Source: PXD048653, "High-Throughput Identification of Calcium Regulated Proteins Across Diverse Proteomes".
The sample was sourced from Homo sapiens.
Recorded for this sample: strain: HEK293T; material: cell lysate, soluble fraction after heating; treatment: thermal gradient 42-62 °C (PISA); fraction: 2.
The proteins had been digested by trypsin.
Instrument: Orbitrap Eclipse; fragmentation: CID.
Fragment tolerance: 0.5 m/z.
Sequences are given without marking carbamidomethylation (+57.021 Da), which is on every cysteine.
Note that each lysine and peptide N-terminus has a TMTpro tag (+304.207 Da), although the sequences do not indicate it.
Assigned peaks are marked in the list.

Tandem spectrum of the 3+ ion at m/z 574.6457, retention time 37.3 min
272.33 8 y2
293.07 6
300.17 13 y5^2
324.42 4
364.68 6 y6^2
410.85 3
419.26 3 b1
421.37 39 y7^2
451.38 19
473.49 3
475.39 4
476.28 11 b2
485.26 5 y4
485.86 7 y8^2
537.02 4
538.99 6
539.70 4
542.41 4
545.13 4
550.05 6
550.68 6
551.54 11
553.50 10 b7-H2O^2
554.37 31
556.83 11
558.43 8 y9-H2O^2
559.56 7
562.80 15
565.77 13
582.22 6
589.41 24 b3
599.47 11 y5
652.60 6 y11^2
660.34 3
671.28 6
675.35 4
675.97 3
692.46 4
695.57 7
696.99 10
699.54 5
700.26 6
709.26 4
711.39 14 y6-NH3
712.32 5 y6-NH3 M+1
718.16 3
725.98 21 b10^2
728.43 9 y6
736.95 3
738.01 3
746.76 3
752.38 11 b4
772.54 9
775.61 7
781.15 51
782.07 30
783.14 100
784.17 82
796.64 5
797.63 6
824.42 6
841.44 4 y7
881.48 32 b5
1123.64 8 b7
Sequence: NGLYEIENGRPR
Confidence: firm
Modifications: only the fixed ones
Chemical formula: C68[13C]7H121N21[15N]2O23
Theoretical neutral mass: 1720.9181 Da
Bond coverage: 9 of 11
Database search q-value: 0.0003
Protein match: ADP-ribose pyrophosphatase, mitochondrial (NUDT9, Q9BW91)
Taxon: Homo sapiens
Precursor neutral mass: 1720.915 Da
Residues whose order the peaks leave open: G9-R10, P11-R12